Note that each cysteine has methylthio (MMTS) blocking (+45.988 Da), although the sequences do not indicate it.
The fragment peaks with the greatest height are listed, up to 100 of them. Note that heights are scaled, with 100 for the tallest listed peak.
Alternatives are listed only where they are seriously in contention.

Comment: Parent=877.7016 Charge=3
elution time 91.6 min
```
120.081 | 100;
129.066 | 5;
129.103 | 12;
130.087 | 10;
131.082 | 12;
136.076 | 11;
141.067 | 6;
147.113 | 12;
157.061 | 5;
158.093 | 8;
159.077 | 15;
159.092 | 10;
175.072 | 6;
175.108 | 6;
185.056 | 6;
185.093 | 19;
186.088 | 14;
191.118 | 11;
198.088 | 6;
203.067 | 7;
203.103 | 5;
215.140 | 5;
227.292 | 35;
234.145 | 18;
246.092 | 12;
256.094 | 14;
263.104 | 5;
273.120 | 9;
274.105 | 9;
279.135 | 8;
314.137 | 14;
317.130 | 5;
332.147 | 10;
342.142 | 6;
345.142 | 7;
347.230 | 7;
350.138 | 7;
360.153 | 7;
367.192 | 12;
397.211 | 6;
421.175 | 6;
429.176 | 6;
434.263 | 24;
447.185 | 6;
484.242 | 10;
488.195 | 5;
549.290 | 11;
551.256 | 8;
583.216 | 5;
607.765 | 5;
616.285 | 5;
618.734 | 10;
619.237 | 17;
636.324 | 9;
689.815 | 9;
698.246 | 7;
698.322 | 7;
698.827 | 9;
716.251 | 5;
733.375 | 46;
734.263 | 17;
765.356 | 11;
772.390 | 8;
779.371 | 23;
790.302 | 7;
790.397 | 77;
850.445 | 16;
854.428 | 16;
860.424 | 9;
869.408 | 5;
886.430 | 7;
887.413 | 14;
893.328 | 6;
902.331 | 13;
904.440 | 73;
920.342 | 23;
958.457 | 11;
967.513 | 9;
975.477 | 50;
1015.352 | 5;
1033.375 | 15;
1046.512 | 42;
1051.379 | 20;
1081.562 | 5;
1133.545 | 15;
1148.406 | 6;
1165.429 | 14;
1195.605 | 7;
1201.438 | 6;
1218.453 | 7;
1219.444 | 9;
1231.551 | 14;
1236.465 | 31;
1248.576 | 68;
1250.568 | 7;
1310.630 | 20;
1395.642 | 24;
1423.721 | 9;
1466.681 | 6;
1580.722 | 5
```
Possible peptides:
- ASGGSSGDDWMNAFN(+0.98)SAANGPSDSLSK [0.99]
Calculated mass: 2630.0827 Da
Error: +0.1 ppm
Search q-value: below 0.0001
Order taken from the database: A1-S2, G7-D8
Peak annotations: 120.081 [immonium F] | 129.103 [y1-H2O] | 130.087 [y1-NH3] | 131.082 [a2] | 141.067 [b2-H2O] | 147.113 [y1] | 157.061 [int(SS-H2O)] | 158.093 [int(NA-CO)] | 159.077 [b2] | 159.092 [immonium W] | 175.072 [int(SS)] | 185.056 [int(N(+0.98)S-H2O)] | 185.093 [int(PS)] | 186.088 [int(NA)] | 198.088 [b3-H2O] | 203.067 [int(N(+0.98)S)] | 234.145 [y2] | 246.092 [int(MN)] | 256.094 [int(N(+0.98)SA-H2O)] | 263.104 [int(FN(+0.98))] | 273.120 [b4] | 274.105 [int(N(+0.98)SA)] | 317.130 [int(MNA)] | 342.142 [b5-H2O] | 345.142 [int(N(+0.98)SAA)] | 347.230 [y3] | 350.138 [int(FN(+0.98)S)] | 360.153 [b5] | 367.192 [y7^2] | 421.175 [int(AFN(+0.98)S)] | 429.176 [b6-H2O] | 434.263 [y4] | 447.185 [b6] | 549.290 [y5] | 619.237 [b8] | 636.324 [y6] | 689.815 [y14-NH3^2] | 698.322 [y14^2] | 698.827 [y14^2 isotope] | 716.251 [b9-H2O] | 733.375 [y7] | 734.263 [b9] | 772.390 [y8-H2O] | 790.397 [y8] | 886.430 [y9-H2O] | 887.413 [y9-NH3] | 902.331 [b10-H2O] | 904.440 [y9] | 920.342 [b10] | 958.457 [y10-NH3] | 975.477 [y10] | 1033.375 [b11-H2O] | 1046.512 [y11] | 1051.379 [b11] | 1133.545 [y12] | 1148.406 [b12-NH3] | 1165.429 [b12] | 1218.453 [b13-H2O] | 1219.444 [b13-NH3] | 1231.551 [y13-NH3] | 1236.465 [b13] | 1248.576 [y13] | 1395.642 [y14] | 1466.681 [y15] | 1580.722 [y16]

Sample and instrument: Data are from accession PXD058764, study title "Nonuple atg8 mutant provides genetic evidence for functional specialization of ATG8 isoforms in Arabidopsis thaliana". Sample species: Arabidopsis thaliana. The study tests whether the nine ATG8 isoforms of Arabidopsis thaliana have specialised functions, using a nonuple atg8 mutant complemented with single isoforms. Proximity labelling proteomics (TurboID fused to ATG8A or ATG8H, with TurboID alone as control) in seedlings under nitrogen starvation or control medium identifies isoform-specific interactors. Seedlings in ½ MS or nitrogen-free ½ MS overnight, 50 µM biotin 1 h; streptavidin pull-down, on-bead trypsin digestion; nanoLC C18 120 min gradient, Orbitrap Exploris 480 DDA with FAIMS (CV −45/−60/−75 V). Conditions of this sample: strain: Col-0; material: seedlings, 7-day-old; extract: streptavidin pull-down of biotinylated proteins, on-bead trypsin digest. Cleaved with trypsin. Measured on Orbitrap Exploris 480 (HCD).